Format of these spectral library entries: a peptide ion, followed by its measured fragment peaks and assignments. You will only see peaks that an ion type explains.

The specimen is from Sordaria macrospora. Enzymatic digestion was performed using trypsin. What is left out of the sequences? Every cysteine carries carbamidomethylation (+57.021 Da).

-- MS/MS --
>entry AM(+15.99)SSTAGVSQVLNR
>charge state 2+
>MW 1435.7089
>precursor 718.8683
# m/z,int,label
155.081,309,b2-64
175.119,75,y1
219.079,388,b2
242.113,82,b3-64
288.101,87,b3-18
289.161,124,y2
306.112,154,b3
402.247,178,y3
501.313,60,y4
612.343,86,y5-17
629.373,85,y5
699.375,120,y6-17
716.405,676,y6
815.473,188,y7
872.492,999,y8
943.534,636,y9
1044.577,380,y10
1131.614,333,y11
1218.646,896,y12
Confidence in the match: 90%

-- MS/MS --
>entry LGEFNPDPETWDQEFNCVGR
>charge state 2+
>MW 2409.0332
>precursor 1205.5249
# m/z,int,label
213.086,51,internal PD
227.102,43,internal PE
232.140,140,y2
262.118,88,internal FN
300.155,160,b3
331.208,51,y3
334.138,41,internal GEF
439.181,43,internal PDPE
447.223,40,b4
491.238,75,y4
533.272,45,a5
544.240,126,b5-17
561.266,144,b5
605.281,112,y5
752.350,162,y6
756.318,59,b7-17
773.344,126,b7
881.393,121,y7
992.421,47,y8-17
1009.451,299,y8
1124.480,260,y9
1310.554,257,y10
1411.601,250,y11
1620.661,107,y13-17
1637.695,999,y13
1849.779,589,y15
Confidence in the match: 99%

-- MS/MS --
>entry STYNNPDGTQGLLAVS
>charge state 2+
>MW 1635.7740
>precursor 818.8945
# m/z,int,label
136.076,314,immonium Y
143.118,356,internal GL-28
171.113,343,internal GL
185.128,148,internal LA
189.087,85,b2
205.118,445,y2
276.155,60,y3
278.113,166,internal YN
284.197,155,internal GLL
334.139,192,b3-18
392.156,102,internal YNN
466.192,111,b4
499.213,121,internal PDGTQ
556.233,126,internal PDGTQG
563.211,165,b5-17
580.235,417,b5
1057.542,72,y11
1060.432,122,b10-18
1117.454,440,b11-18
1118.438,321,b11-17
1135.457,999,b11
1230.542,263,b12-18
1231.524,310,b12-17
1248.551,739,b12
Confidence in the match: 99%